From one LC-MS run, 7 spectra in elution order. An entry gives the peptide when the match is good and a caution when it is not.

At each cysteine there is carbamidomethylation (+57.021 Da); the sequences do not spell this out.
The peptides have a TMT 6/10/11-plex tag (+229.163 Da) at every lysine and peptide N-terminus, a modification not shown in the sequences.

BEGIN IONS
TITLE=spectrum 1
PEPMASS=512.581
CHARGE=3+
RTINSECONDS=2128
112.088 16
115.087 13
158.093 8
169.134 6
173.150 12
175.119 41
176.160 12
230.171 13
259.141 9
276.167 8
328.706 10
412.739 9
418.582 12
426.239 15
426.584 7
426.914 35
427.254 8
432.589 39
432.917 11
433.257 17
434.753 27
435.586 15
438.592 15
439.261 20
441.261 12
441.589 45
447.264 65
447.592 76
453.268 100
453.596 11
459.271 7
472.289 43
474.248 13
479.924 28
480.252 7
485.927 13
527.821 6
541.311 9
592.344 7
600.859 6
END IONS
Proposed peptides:
#1 S[Phospho]RSRTS[Phospho]PVTR - long shot
#2 SRSRT[Phospho]S[Phospho]PVTR - long shot
#3 SRS[Phospho]RTS[Phospho]PVTR - long shot
Positional isomers that this scan does not fully resolve.
Fragment matches, taking the likeliest candidate:
y(1): 175.119
y(2): 276.167
y(4): 472.289
y(1)-NH3: 158.093
y(2)-NH3: 259.141
y(5)-H3PO4: 541.311
precursor-H3PO4+++: 479.924
imm(R-NH3): 112.088
cleaved tag: 230.171

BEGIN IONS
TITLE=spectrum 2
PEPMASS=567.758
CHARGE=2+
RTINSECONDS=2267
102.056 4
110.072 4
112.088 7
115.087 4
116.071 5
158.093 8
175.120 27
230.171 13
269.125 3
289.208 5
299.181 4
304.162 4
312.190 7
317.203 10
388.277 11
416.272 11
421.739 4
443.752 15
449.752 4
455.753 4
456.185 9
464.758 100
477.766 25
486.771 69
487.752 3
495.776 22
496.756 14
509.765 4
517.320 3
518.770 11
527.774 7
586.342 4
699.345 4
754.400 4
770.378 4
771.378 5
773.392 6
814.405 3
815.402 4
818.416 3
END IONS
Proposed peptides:
#1 SVTS[Phospho]M[Oxidation]ER - very likely
Chemical formula: C39[13C]4H77N11[15N]O19PS
Calculated monoisotopic mass: 1133.4991 Da
Intensity explained: 26%
Bond coverage: 5 of 6
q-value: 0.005
Fragment matches:
y(1): 175.120
y(2): 304.162
b(1): 317.203
b(2): 416.272
b(3): 517.320
y(1)-NH3: 158.093
b(4)-H3PO4: 586.342
a(1): 289.208
a(2): 388.277
precursor-H3PO4++: 518.770
imm(E): 102.056
imm(R-NH3): 112.088
cleaved tag: 230.171

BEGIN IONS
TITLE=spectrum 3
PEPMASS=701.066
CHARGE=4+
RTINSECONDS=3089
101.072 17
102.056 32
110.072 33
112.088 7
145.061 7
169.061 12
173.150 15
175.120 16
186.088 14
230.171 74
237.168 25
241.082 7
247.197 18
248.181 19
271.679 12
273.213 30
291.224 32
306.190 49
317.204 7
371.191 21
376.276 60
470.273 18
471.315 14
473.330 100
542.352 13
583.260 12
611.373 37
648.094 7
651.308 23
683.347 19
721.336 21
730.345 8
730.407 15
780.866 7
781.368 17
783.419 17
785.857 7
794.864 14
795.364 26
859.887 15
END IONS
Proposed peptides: unknown

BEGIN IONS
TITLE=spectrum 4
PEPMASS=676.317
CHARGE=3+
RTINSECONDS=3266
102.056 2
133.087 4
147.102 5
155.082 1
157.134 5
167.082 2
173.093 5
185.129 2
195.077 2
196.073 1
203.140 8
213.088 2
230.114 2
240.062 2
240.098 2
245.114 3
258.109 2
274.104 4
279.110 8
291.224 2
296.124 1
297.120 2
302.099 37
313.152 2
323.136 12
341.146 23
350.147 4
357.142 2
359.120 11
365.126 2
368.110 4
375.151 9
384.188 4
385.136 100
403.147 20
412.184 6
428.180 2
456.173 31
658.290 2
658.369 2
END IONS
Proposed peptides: no peptide assigned

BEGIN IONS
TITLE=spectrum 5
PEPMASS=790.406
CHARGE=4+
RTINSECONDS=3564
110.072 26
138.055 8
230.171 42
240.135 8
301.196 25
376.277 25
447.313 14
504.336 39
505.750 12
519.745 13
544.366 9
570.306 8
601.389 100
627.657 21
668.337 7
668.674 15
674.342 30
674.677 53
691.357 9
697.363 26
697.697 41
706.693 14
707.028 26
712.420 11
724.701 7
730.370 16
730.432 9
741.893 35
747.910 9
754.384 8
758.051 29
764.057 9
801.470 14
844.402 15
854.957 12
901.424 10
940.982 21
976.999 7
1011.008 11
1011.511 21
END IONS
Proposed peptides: not identified

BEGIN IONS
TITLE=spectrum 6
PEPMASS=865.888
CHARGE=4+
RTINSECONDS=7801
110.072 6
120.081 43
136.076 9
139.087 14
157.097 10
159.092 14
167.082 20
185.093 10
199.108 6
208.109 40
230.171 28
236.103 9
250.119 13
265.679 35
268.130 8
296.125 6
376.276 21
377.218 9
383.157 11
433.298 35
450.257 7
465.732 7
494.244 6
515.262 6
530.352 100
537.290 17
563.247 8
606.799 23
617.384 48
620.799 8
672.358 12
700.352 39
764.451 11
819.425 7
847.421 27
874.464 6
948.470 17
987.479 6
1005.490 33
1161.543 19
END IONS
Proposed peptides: none found

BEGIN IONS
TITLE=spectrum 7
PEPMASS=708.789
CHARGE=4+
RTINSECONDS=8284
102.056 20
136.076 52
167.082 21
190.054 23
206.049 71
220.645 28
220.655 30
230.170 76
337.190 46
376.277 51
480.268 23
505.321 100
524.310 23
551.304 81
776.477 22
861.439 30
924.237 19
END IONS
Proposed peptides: unidentified

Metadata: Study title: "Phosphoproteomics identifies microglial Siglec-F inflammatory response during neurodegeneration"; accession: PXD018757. Taxonomy: Mus musculus. Recorded for this sample: method: TMT labelled, phosphopeptide enrichment, LC-MS/MS. Enzyme used for proteolysis: trypsin. The fragments were produced by HCD.